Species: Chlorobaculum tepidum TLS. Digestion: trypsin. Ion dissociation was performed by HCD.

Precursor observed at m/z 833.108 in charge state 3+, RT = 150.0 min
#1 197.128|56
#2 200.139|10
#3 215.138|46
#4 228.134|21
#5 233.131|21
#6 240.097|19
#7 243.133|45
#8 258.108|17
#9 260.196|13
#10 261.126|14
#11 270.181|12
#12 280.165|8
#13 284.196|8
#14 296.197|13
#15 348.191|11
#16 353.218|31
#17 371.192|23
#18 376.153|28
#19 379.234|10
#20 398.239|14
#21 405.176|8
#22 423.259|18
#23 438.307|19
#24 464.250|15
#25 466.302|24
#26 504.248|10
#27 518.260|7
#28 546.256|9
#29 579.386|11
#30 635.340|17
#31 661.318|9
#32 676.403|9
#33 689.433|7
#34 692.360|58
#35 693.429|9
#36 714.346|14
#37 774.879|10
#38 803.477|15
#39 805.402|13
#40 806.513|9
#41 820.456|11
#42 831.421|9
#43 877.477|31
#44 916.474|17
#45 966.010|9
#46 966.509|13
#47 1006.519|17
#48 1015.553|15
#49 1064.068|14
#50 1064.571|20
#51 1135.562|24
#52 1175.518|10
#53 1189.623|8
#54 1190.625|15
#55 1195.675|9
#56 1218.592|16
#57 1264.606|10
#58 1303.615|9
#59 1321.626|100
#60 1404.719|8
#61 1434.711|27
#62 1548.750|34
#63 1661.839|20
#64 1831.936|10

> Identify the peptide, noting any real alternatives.
IEQPVVGLLNIGEEEGKGPDYLK
Estimated confidence: very strong, 99%
Other possibilities: none

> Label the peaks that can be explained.
260.20 y2, 423.26 y3, 635.34 y5, 692.36 y6, 820.46 y7, 877.48 y8, 1006.52 y9, 1135.56 y10, 1264.61 y11, 1321.63 y12, 661.32 y12++, 1434.71 y13, 1548.75 y14, 774.88 y14++, 1661.84 y15, 831.42 y15++, 1831.94 y17, 916.47 y17++, 966.01 y18++, 1064.07 y20++, 243.13 b2, 371.19 b3, 1303.62 y12-H2O, 215.14 a2, 197.13 internal PV, 200.14 internal LN-CO, 228.13 internal LN, 240.10 internal EQ-H2O, 258.11 internal EQ, 270.18 internal VGL, 284.20 internal GLL, 296.20 internal PVV, 353.22 internal PVVG, 376.15 internal PDY, 398.24 internal GLLN, 466.30 internal PVVGL, 579.39 internal PVVGLL, 966.51 y18++ isotope, 1064.57 y20++ isotope